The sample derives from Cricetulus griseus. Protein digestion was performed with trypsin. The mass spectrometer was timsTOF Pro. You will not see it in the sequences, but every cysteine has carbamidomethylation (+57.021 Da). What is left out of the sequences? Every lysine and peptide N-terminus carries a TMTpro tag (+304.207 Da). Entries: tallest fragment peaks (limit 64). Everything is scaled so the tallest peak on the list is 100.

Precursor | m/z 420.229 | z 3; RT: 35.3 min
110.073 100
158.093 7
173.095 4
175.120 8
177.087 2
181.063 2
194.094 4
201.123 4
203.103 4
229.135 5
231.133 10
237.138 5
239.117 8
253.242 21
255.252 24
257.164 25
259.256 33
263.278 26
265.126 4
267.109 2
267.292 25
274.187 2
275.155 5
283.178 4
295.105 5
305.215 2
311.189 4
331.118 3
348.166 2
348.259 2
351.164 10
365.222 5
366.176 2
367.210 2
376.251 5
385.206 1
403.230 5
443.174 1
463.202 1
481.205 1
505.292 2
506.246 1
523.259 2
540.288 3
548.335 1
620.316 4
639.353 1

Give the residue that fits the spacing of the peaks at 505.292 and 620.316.
The spacing comes out at 115.024. That corresponds to aspartate (D), residue mass 115.027.

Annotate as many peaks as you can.
175.120 y(1) +R; 274.187 y(2) +V; 403.230 y(3) +E; 540.288 y(4) +H; 639.353 y(5) +V; 376.251 b(1) +A; 505.292 b(2) +E; 620.316 b(3) +D; 158.093 y(1)-NH3; 257.164 y(2)-NH3; 523.259 y(4)-NH3; 348.259 a(1); 267.109 int. HE; 348.166 int. VHE-H2O; 366.176 int. VHE; 481.205 int. EDVH; 110.073 imm H; 305.215 cleaved tag

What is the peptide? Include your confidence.
AEDVHEVR
Est. probability: 99%

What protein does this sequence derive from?
Pyruvate kinase (H671_4g13041, A0A098KXC0), residues 354 to 361 (not unique: other genes encoding it, 2).

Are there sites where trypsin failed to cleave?
No.